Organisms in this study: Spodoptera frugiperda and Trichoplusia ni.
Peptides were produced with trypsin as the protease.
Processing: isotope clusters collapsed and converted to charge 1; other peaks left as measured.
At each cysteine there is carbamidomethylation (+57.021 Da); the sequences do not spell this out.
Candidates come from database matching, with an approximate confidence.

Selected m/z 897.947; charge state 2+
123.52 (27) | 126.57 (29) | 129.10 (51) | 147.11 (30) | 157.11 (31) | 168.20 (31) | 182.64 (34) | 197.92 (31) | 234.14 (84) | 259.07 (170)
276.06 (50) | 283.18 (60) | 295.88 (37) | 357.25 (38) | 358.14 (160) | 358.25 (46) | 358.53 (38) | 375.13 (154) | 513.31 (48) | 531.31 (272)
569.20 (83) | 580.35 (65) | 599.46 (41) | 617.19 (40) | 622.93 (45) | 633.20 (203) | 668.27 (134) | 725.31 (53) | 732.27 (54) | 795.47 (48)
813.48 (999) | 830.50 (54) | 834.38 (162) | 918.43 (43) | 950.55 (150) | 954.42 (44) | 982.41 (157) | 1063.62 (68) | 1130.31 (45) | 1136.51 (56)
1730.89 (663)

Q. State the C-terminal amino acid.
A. K, that is, lysine.

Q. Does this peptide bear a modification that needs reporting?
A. Yes, modified as follows: cyclisation to pyroglutamate on the N-terminus and oxidation on M2.

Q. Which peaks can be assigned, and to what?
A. {"y1": 147.11, "y2": 234.14, "y5": 531.31, "y8": 813.48, "y9": 950.55, "y10": 1063.62, "b2": 259.07, "b3": 358.14, "b5": 633.20, "b6": 732.27, "b8": 982.41, "y1-18": 129.10, "y5-18": 513.31, "y8-18": 795.47, "b5-64": 569.20, "b6-64": 668.27, "a8": 954.42, "int CD": 276.06, "int PGK": 283.18, "int VCD": 375.13, "int PGKPTV": 580.35}

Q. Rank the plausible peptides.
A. (-17.03)-QM(+15.99)VCDVLHPGKPTVSK - 99%

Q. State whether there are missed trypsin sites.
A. Zero.

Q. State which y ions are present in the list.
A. y1, y2, y5, y8, y9 and y10.